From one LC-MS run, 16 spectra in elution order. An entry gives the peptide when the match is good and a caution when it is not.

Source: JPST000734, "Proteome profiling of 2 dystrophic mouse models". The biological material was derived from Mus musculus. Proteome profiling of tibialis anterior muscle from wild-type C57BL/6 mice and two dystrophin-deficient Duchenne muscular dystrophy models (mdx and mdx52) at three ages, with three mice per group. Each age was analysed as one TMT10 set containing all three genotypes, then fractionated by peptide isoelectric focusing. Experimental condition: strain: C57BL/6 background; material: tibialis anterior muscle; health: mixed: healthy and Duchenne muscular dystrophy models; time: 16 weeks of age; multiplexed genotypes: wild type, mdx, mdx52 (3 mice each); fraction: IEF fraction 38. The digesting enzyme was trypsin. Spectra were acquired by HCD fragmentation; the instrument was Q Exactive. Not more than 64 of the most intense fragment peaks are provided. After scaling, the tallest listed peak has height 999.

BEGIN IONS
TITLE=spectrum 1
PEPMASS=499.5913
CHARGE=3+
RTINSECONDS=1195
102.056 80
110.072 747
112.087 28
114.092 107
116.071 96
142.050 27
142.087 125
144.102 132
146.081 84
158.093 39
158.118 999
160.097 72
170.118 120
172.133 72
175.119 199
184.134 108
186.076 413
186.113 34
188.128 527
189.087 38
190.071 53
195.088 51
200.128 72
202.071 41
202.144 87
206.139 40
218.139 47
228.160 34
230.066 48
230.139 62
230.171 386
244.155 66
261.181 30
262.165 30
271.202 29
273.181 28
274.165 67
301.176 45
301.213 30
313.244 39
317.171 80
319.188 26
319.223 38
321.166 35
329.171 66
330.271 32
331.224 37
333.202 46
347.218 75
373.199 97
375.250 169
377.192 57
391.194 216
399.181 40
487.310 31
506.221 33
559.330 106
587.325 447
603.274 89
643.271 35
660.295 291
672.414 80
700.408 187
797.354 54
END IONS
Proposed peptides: {"[+229.1629]-EK[+100.0160]LHGPDSER": 0.85}
Bonds covered: 7 of 9
Protein: Protein kinase C and casein kinase II substrate protein 3 (Pacsin3, Q99JB8)
Location: 100-109
Precursor neutral mass: 1495.752 Da
Fragment annotation:
102.056  imm. E
110.072  imm. H
112.087  imm. R-NH3
158.093  y1-NH3
175.119  y1
230.171  whole tag
391.194  y3
399.181  y7++
506.221  y4
559.330  a2
587.325  b2
603.274  y5
643.271  y6-NH3
660.295  y6
672.414  a3
700.408  b3
797.354  y7

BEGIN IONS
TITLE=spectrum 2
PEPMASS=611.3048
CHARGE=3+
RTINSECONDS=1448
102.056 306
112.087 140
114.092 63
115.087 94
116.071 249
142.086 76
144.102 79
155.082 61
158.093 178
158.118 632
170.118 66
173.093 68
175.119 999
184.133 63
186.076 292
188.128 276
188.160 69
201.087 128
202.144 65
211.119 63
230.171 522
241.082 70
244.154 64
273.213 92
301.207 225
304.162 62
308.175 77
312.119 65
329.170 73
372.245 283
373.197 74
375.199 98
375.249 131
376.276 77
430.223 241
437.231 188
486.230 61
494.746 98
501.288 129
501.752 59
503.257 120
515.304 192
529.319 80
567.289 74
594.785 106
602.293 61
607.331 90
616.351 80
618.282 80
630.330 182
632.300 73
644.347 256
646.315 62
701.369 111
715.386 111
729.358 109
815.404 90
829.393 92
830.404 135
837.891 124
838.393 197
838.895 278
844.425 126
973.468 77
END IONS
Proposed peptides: {"[+229.1629]-AAEE[+14.0157]AEEAREQAER": 0.40, "[+229.1629]-AAE[+14.0157]EAEEAREQAER": 0.40, "[+229.1629]-AAEEAE[+14.0157]EAREQAER": 0.05}
The doubt is over which residue is modified.
Protein: Plectin (Plec, Q9QXS1)
Location: 2234-2247
Precursor neutral mass: 1830.893 Da
Fragment annotation for the first candidate:
102.056  imm. E
112.087  imm. R-NH3
158.093  y1-NH3
175.119  y1
230.171  whole tag
273.213  a1
301.207  b1
304.162  y2
372.245  b2
375.199  y3
430.223  y7++
486.230  y4-NH3
494.746  y8++
501.288  b3
503.257  y4
594.785  y10++
616.351  a4
632.300  y5
644.347  b4
715.386  b5
729.358  b11++
829.393  b13++
844.425  b6
973.468  b7

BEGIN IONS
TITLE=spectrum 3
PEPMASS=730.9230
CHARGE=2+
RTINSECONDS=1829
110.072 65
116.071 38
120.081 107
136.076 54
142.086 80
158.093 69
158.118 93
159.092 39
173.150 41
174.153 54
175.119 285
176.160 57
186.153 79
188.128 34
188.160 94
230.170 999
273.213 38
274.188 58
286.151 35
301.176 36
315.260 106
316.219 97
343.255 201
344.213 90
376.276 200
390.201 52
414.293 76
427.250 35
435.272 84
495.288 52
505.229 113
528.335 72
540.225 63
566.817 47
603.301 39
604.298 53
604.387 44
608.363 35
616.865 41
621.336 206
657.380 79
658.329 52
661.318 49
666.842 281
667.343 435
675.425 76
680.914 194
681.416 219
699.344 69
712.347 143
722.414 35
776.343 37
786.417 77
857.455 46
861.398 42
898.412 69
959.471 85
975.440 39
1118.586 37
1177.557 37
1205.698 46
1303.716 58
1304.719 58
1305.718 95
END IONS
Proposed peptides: {"[+229.1629]-LANEEAK[+100.0160]K[+229.1629]": 0.90}
Bonds covered: 7 of 7
Protein: Nebulin (Neb, A0A571BF58)
Precursor neutral mass: 1459.831 Da
Fragment annotation:
230.170  whole tag
315.260  a1
343.255  b1
376.276  y1
414.293  b2
528.335  b3
604.387  y2
657.380  b4
675.425  y3
722.414  precursor-NH3++
786.417  b5
857.455  b6
1118.586  y7

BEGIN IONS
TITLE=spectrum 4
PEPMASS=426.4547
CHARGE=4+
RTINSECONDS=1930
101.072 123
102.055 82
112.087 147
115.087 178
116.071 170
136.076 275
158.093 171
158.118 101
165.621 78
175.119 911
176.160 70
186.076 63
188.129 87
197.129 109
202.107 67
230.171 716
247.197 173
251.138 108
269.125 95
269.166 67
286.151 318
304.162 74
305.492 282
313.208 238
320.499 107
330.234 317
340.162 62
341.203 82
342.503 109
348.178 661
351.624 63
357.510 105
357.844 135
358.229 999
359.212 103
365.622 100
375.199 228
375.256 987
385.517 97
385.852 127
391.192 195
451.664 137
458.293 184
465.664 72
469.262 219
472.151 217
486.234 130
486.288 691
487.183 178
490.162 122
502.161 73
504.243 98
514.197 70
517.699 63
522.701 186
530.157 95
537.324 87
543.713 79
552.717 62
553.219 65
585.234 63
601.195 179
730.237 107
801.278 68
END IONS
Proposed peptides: {"[+229.1629]-QQLAAYQEEAER with a calcium ion in place of two protons (+37.947 Da); the site is not settled": 0.90}
Protein: Homer protein homolog 1 (Homer1, Q9Z2Y3)
Location: 225-236
Precursor neutral mass: 1701.790 Da
Fragment annotation:
101.072  imm. Q
102.055  imm. E
112.087  imm. R-NH3
136.076  imm. Y
158.093  y1-NH3
175.119  y1
230.171  whole tag
286.151  y2-H2O
304.162  y2
330.234  a1
358.229  b1
375.199  y3
458.293  a2
469.262  b2-NH3
486.234  y4-H2O
486.288  b2
504.243  y4
530.157  int(AYQE[+37.9469])
543.713  y9-H2O++
552.717  y9++
553.219  y9++ M+1

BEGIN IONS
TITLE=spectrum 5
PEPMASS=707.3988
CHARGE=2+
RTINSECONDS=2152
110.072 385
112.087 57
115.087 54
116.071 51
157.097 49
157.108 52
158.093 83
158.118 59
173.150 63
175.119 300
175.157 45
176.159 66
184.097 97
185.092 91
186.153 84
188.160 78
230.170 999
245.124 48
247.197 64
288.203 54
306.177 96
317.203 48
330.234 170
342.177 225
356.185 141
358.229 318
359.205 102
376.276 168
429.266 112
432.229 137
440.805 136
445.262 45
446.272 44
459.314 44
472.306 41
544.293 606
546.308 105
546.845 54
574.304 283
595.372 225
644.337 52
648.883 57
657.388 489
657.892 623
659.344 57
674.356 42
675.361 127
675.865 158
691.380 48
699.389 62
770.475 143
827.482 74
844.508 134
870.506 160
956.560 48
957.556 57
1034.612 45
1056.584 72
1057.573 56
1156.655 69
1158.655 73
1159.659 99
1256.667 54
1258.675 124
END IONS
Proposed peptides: {"[+229.1629]-QADIIGK[+100.0160]PSR": 0.90}
Bonds covered: 7 of 9
Protein: Glycerol-3-phosphate phosphatase (Pgp, Q8CHP8)
Location: 229-238
Precursor neutral mass: 1412.783 Da
Fragment annotation:
112.087  imm. R-NH3
157.108  y1-H2O
158.093  y1-NH3
175.119  y1
230.170  whole tag
245.124  y2-NH3
330.234  a1
342.177  y3-NH3
358.229  b1
359.205  y3
429.266  b2
544.293  b3
644.337  y5
827.482  b6
870.506  y7

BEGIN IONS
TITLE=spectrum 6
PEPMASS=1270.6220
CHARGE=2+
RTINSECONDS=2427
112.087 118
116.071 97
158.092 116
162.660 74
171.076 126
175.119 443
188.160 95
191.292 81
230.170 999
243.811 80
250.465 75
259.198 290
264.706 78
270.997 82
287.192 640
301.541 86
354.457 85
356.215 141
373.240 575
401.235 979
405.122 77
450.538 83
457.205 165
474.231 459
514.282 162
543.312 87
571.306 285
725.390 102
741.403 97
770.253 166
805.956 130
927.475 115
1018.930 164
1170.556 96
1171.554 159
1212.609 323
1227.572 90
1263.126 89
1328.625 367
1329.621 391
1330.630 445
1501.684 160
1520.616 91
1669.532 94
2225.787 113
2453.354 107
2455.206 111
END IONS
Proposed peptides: {"[+229.1629]-GNP[+15.9949]GPTGTIGDTGPP[+15.9949]GLQGMP[+15.9949]GER": 0.25, "[+229.1629]-GNP[+15.9949]GPTGTIGDTGPPGLQGM[+15.9949]P[+15.9949]GER": 0.10}
The doubt is over which residue is modified.
Precursor neutral mass: 2539.229 Da
Fragment annotation for the first candidate:
112.087  imm. R-NH3
158.092  y1-NH3
171.076  int(P[+15.9949]G)
175.119  y1
230.170  whole tag
259.198  a1
287.192  b1
373.240  a2
401.235  b2
457.205  y4-NH3
474.231  y4
514.282  b3
543.312  a4
571.306  b4
927.475  b8
1170.556  y11
1212.609  b11
1227.572  y12
1328.625  y13
1329.621  y13 M+1
1330.630  y13 M+2

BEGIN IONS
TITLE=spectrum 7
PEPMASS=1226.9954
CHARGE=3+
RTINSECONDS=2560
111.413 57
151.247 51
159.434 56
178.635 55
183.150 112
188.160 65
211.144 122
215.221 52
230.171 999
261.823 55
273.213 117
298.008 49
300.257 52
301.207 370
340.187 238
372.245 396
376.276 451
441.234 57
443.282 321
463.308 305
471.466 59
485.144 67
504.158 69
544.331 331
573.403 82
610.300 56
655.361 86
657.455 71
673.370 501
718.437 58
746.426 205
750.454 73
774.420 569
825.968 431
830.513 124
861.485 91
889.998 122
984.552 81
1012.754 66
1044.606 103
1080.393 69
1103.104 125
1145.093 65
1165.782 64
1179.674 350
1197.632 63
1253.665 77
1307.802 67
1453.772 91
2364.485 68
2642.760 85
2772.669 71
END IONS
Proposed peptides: {"[+229.1629]-AAATETPIETSTAPSLEGAPK[+229.1629]ETSETSVSK[+229.1629] via the M+1 peak": 0.90}
Bonds covered: 14 of 29
Protein: Nascent polypeptide-associated complex subunit alpha, muscle-specific form (Naca, P70670)
Location: 1681-1710
Precursor neutral mass: 3677.964 Da (M+1 peak)
Fragment annotation:
183.150  int(PI-CO)
211.144  int(PI)
230.171  whole tag
273.213  a1
301.207  b1
340.187  int(PIE)
372.245  b2
376.276  y1
441.234  int(ETPI)
443.282  b3
463.308  y2
544.331  b4
655.361  b5-H2O
673.370  b5
746.426  a6
750.454  y5
774.420  b6
825.968  y11++
861.485  y12++
889.998  y13++
984.552  b8
1103.104  y17++

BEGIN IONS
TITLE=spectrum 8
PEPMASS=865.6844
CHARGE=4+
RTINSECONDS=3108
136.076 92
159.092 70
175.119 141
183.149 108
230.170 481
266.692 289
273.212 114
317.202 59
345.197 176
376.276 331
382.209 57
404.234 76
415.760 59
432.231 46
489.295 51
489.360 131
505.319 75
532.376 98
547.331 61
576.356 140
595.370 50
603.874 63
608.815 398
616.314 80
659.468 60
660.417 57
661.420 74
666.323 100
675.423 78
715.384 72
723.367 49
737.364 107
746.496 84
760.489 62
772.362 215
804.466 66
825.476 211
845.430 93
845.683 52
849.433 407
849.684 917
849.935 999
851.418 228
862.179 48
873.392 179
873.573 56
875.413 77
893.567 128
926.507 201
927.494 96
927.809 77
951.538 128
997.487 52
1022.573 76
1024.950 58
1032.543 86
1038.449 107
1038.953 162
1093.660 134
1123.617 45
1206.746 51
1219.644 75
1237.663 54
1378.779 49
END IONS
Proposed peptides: {"[+229.1629]-DSM[+15.9949]TVC[+57.0215]WNRPDSDGGSEIIGYIVEK[+229.1629]R via the M+1 peak": 0.85, "[+229.1629]-DSMTVC[+57.0215]W[+15.9949]NRPDSDGGSEIIGYIVEK[+229.1629]R via the M+1 peak": 0.15}
The doubt is over which residue is modified.
Bonds covered: 13 of 25
Protein: Titin (Ttn, A2ASS6)
Location: 25622-25647
Precursor neutral mass: 3458.708 Da (M+1 peak)
Fragment annotation for the first candidate:
136.076  imm. Y
159.092  imm. W
175.119  y1
230.170  whole tag
266.692  y2++
317.202  a1
345.197  b1
404.234  a2
432.231  b2
532.376  y2
547.331  y7++
603.874  y8++
616.314  b4-CH4SO
660.417  y9++
661.420  y3
715.384  b5-CH4SO
760.489  y4
825.476  y13++
849.433  precursor-CH4SO++++
849.684  precursor-CH4SO++++ M+1
849.935  precursor-CH4SO++++ M+2
873.573  y5
875.413  b6-CH4SO
926.507  y15++
1032.543  y17++
1093.660  y7
1206.746  y8

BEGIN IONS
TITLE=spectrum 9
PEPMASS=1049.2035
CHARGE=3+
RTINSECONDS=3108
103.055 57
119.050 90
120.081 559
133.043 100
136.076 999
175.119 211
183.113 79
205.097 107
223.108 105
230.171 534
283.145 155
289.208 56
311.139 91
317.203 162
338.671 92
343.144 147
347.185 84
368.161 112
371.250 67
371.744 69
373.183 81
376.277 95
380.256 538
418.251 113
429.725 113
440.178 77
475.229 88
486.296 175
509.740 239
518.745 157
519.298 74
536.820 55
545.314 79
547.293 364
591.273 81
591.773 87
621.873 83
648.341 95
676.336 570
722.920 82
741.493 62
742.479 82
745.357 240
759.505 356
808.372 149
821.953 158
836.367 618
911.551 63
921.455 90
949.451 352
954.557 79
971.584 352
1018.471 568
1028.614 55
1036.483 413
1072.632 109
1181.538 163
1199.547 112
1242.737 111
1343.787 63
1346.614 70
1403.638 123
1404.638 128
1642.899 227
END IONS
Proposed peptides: no confident match
Precursor neutral mass: 3144.589 Da

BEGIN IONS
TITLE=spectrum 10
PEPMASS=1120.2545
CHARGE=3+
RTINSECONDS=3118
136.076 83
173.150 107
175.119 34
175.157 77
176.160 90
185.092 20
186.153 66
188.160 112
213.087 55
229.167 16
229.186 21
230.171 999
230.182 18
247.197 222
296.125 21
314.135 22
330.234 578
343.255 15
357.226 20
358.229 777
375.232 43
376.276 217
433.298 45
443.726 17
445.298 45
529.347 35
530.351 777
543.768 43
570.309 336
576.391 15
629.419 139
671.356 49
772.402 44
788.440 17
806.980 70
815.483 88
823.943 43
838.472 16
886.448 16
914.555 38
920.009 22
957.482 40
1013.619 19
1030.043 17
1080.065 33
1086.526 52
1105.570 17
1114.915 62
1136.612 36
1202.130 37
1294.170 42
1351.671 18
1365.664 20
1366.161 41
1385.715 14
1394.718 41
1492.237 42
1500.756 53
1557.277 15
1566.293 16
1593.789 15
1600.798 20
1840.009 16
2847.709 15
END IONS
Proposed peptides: {"[+229.1629]-QPDTTGGAEITGYYVNYREVVGEVPGK[+229.1629] via the M+1 peak": 0.99}
Bonds covered: 16 of 26
Protein: Myomesin-1 (Myom1, Q62234)
Location: 938-964
Precursor neutral mass: 3357.742 Da (M+1 peak)
Fragment annotation:
136.076  imm. Y
185.092  int(PD-CO)
213.087  int(PD)
230.171  whole tag
296.125  int(PDT-H2O)
314.135  int(PDT)
330.234  a1
358.229  b1
376.276  y1
433.298  y2
530.351  y3
570.309  b3
629.419  y4
671.356  b4
772.402  b5
788.440  y12++
815.483  y6
886.448  b7
914.555  y7
957.482  b8
1013.619  y8
1080.065  y17++
1086.526  b9
1136.612  y18++
1385.715  y24-H2O++
1394.718  y24++
1492.237  y26-NH3++
1500.756  y26++

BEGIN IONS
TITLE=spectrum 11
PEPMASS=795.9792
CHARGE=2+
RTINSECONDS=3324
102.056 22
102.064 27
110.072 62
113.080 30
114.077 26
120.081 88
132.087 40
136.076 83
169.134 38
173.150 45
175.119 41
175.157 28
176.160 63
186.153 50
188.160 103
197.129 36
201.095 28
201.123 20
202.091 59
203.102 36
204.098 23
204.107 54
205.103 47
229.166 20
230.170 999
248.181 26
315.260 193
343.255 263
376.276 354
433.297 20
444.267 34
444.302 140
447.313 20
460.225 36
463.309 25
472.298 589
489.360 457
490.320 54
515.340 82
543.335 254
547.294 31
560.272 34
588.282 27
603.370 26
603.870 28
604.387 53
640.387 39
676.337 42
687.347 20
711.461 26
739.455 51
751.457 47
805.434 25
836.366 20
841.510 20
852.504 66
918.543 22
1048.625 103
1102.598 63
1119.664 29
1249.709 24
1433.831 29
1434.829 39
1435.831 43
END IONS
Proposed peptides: {"[+229.1629]-LEAPVTFDLK[+229.1629]": 0.99}
Bonds covered: 9 of 9
Protein: Isoform 3 of Titin (Ttn, A2ASS6-3)
Location: 4514-4523
Precursor neutral mass: 1589.944 Da
Fragment annotation:
102.056  imm. E
120.081  imm. F
169.134  int(PV-CO)
197.129  int(PV)
201.123  int(VT)
230.170  whole tag
315.260  a1
343.255  b1
376.276  y1
444.302  a2
472.298  b2
489.360  y2
515.340  a3
543.335  b3
560.272  int(PVTFD)
604.387  y3
640.387  b4
711.461  a5
739.455  b5
751.457  y4
852.504  y5
1048.625  y7
1102.598  b8
1119.664  y8

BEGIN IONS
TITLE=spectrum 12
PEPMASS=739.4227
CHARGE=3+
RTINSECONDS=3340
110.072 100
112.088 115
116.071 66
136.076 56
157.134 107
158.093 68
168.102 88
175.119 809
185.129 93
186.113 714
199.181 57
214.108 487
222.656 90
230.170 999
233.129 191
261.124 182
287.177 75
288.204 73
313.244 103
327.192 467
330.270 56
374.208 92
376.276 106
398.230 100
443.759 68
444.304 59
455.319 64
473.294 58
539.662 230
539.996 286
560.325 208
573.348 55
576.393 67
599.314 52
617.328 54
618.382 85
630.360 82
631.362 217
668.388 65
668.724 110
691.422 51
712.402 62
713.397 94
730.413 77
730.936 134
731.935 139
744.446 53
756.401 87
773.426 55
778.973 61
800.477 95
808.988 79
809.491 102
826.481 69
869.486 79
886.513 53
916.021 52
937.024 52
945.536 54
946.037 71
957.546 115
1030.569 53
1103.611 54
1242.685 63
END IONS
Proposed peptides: {"[+229.1629]-ILASDK[+100.0160]PYILAEELRR": 0.40}
Precursor neutral mass: 2215.246 Da
Fragment annotation:
112.088  imm. R-NH3
136.076  imm. Y
158.093  y1-NH3
175.119  y1
222.656  y3++
230.170  whole tag
287.177  y4++
374.208  int(PYI)
443.759  y7++
444.304  y3
573.348  y4
630.360  y10++
756.401  y6-NH3
773.426  y6
869.486  y7-NH3
886.513  y7
957.546  b6
1242.685  y10-NH3

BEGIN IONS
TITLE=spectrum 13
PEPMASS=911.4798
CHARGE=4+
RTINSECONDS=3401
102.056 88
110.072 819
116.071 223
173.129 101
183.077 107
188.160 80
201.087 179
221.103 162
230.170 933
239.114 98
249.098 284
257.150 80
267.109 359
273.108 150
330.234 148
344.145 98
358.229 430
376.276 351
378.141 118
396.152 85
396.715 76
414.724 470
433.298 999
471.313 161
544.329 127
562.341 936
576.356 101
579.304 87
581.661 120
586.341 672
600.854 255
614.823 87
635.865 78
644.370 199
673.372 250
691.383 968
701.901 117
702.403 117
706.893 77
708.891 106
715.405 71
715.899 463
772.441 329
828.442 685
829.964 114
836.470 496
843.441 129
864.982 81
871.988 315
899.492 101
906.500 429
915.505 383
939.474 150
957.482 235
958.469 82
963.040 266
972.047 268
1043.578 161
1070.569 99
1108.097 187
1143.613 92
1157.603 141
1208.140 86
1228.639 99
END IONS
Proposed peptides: {"[+229.1629]-QIDQEK[+229.1629]SE[+14.0157]LQASLE[+14.0157]EAEASLEHEEGK[+229.1629]": 0.80, "[+229.1629]-QIDQEK[+229.1629]SE[+14.0157]LQASLEE[+14.0157]AEASLEHEEGK[+229.1629]": 0.10}
The doubt is over which residue is modified.
Protein: Myosin-4 (Myh4, Q5SX39)
Location: 1536-1561
Precursor neutral mass: 3641.890 Da
Fragment annotation for the first candidate:
102.056  imm. E
110.072  imm. H
183.077  int(EA-H2O)
201.087  int(EA)
230.170  whole tag
239.114  int(EH-CO)
249.098  int(EH-H2O)
257.150  int(E[+14.0157]L)
267.109  int(EH)
273.108  int(E[+14.0157]E)
330.234  a1
344.145  int(E[+14.0157]EA)
358.229  b1
376.276  y1
378.141  int(EHE-H2O)
396.152  int(EHE)
414.724  y5++
433.298  y2
471.313  b2
544.329  y3-H2O
562.341  y3
579.304  y8++
586.341  b3
600.854  b6++
614.823  y9++
644.370  b7++
673.372  y4-H2O
691.383  y4
702.403  int(QEK[+229.1629]S)
706.893  b8-H2O++
715.899  b8++
772.441  b9++
828.442  y5
836.470  b10++
843.441  b5
871.988  b11++
906.500  b12-H2O++
915.505  b12++
939.474  y6-H2O
957.482  y6
963.040  b13-H2O++
972.047  b13++
1043.578  b14++
1070.569  y7
1108.097  b15++
1143.613  b16++
1157.603  y8
1208.140  b17++
1228.639  y9

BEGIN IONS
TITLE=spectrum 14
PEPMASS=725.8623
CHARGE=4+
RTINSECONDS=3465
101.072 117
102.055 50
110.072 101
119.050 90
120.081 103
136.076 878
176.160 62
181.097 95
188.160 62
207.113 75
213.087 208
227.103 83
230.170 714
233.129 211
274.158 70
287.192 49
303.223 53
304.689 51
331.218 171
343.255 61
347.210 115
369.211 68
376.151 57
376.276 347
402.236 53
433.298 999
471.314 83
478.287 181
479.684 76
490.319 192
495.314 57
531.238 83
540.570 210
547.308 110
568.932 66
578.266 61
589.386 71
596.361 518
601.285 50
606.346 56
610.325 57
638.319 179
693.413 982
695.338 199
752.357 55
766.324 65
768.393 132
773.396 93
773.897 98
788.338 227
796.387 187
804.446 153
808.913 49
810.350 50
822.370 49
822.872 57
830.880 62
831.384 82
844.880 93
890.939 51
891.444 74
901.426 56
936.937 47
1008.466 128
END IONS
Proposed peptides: {"[+229.1629]-TFC[+57.0215]GTPDYIAPEIIAYQPYGK[+229.1629] + a calcium ion in place of two protons (+37.947 Da) (site open)": 0.90}
Precursor neutral mass: 2899.420 Da
Fragment annotation:
101.072  imm. Q
120.081  imm. F
136.076  imm. Y
213.087  int(PD)
230.170  whole tag
303.223  a1
331.218  b1
347.210  y4++
376.151  int(PDY)
376.276  y1
433.298  y2
478.287  b2
596.361  y3
610.325  a3
638.319  b3
693.413  y4
695.338  b4
768.393  a5
773.396  y11++
773.897  y11++ M+1
796.387  b5
804.446  y5-NH3
808.913  y12++
1008.466  b7

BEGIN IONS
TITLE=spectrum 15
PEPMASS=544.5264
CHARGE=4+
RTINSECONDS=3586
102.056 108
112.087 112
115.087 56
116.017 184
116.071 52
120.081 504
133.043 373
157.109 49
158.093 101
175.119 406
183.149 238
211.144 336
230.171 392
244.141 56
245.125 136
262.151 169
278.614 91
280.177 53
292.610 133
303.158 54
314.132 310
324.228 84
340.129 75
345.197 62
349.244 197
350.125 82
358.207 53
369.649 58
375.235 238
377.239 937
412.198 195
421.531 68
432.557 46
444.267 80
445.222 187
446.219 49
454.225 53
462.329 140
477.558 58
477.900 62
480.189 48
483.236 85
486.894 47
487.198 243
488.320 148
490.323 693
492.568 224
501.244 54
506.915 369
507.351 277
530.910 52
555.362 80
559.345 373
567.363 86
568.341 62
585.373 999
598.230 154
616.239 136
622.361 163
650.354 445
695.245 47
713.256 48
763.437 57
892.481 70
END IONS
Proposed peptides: {"[+229.1629]-FLC[+57.0215]LEFGQVNDPLISR and a calcium ion in place of two protons (+37.947 Da), position not fixed by the fragments": 0.90}
Protein: 2-methoxy-6-polyprenyl-1,4-benzoquinol methylase, mitochondrial (Coq5, Q9CXI0)
Location: 242-257
Precursor neutral mass: 2174.076 Da
Fragment annotation:
102.056  imm. E
112.087  imm. R-NH3
120.081  imm. F
133.043  imm. C(cam)
157.109  y1-H2O
158.093  y1-NH3
175.119  y1
183.149  int(PL-CO)
211.144  int(PL)
230.171  whole tag
244.141  y2-H2O
245.125  y2-NH3
262.151  y2
324.228  int(PLI)
349.244  a1
358.207  y3-NH3
375.235  y3
377.239  b1
462.329  a2
488.320  y4
490.323  b2
567.363  y5-H2O
568.341  y5-NH3
585.373  y5
622.361  a3
650.354  b3
763.437  b4
892.481  b5

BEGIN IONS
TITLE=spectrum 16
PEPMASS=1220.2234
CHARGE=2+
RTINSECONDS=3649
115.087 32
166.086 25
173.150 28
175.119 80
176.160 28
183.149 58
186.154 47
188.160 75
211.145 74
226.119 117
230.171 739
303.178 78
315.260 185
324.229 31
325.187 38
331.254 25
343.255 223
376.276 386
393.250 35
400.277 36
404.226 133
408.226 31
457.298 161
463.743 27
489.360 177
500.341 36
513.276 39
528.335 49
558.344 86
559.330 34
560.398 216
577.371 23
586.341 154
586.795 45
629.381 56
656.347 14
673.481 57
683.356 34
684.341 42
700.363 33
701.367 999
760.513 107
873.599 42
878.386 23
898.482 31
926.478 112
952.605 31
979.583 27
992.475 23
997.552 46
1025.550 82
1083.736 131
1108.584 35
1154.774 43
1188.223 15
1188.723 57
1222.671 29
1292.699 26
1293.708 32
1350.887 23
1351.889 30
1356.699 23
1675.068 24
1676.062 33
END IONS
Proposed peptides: {"[+229.1629]-INQ[+0.9840]DPQVM[+15.9949]LAPLISIALK[+229.1629]": 0.95}
Bonds covered: 14 of 17
Protein: Phosphoglucomutase-1 (Pgm1, Q9D0F9)
Location: 528-545
Precursor neutral mass: 2438.432 Da
Fragment annotation:
183.149  int(PL-CO)
211.145  int(PL)
226.119  int(PQ)
230.171  whole tag
315.260  a1
324.229  int(PLI)
325.187  int(PQV)
343.255  b1
376.276  y1
457.298  b2
489.360  y2
558.344  a3
560.398  y3
586.341  b3
656.347  int(PQVM[+15.9949]LA)
673.481  y4
683.356  b4-H2O
684.341  b4-NH3
701.367  b4
760.513  y5
873.599  y6
898.482  a6
926.478  b6
997.552  a7
1025.550  b7
1083.736  y8
1108.584  b8-CH4SO
1154.774  y9
1188.223  precursor-CH4SO++
1292.699  b10-CH4SO
1293.708  b10-CH4SO M+1
1350.887  y11-CH4SO
1351.889  y11-CH4SO M+1
1356.699  b10
1675.068  y14-CH4SO
1676.062  y14-CH4SO M+1